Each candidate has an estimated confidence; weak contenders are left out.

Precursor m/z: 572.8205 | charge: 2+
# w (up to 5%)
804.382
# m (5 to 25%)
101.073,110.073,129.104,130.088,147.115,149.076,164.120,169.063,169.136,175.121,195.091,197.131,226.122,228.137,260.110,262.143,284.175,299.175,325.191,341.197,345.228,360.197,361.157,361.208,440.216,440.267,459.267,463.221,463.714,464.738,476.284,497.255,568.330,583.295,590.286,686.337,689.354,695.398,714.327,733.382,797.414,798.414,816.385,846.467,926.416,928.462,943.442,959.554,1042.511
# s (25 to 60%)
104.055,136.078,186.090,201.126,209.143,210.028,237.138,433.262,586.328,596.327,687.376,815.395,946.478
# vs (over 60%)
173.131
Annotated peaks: 147.115 y1, 733.382 y6, 846.467 y7, 959.554 y8, 186.090 b2, 299.175 b3, 129.104 y1-H2O, 130.088 y1-NH3, 586.328 y5-H2O, 169.063 b2-NH3, 101.073 immonium Q
Interpretation: GQIIEQSIEK
Probability: 0.90
Other possibilities: nothing close
Calculated mass: 1143.6136 Da | Precursor error: +11.3 ppm | Bond coverage: 4 of 9 | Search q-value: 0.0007 | From protein: non-specific serine/threonine protein kinase (pknB, A0AAW9JYJ3) | Organism: Carnobacterium maltaromaticum | Neutral mass: 1143.626 Da | Stretches of unproven order: G1-Q2, E5-E9
Looks chimeric with: TTHTAAMVTDVGGVDDK, 3+, precursor 573.28. Ions: 262.143 y2, 583.295 b6, 590.286 y6, 689.354 y7, 804.382 y8

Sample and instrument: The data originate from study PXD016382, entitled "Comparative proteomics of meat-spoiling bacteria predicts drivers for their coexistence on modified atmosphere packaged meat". Conditions of this sample: material: bacterial cells; medium: meat simulation medium; time: exponential growth phase. Proteolysis: trypsin. Fragmentation by HCD; spectra measured on Q Exactive HF-X.